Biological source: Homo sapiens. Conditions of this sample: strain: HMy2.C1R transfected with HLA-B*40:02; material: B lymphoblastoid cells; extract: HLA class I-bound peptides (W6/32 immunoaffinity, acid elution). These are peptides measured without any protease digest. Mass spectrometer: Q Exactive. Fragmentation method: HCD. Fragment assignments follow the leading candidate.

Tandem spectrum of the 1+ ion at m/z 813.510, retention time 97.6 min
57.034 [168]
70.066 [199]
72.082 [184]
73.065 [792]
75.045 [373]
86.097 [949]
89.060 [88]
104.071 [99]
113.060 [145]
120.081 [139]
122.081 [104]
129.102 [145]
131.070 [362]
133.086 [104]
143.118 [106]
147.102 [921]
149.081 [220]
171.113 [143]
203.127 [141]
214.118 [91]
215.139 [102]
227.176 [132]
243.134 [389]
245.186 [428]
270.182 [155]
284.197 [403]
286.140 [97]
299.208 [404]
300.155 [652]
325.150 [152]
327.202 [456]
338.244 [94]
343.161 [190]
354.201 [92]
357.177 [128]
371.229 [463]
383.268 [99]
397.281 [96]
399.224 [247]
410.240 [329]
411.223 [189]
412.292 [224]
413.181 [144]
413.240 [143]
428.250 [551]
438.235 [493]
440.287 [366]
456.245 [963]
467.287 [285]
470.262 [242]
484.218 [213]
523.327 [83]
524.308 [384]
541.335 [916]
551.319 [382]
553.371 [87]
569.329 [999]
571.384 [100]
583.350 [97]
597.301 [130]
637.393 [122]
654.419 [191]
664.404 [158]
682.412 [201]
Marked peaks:
V immonium 72.082
L/I immonium 86.097
internal GVG 214.118
a2 215.139
y2-H2O 227.176
b2 243.134
y2 245.186
internal VGI 270.182
internal GIL 284.197
internal EGV 286.140
b3 300.155
internal GVGI 327.202
internal EGVG 343.161
a4 371.229
internal VGIL 383.268
y4-H2O 397.281
b4 399.224
a5 428.250
b5-H2O 438.235
b5 456.245
a6 541.335
b6-H2O 551.319
b6 569.329
y6 571.384
a7 654.419
b7-H2O 664.404
b7 682.412
Possible peptides:
1) IEGVGILL (99%)
Elemental formula: C38H68N8O11
Calculated monoisotopic mass: 812.5008 Da
Cleavages seen: 6 of 7
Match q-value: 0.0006
Source protein: Mitochondrial import inner membrane translocase subunit Tim17-B (TIMM17B, O60830)
Position in protein: 126-133
Protein's organism: Homo sapiens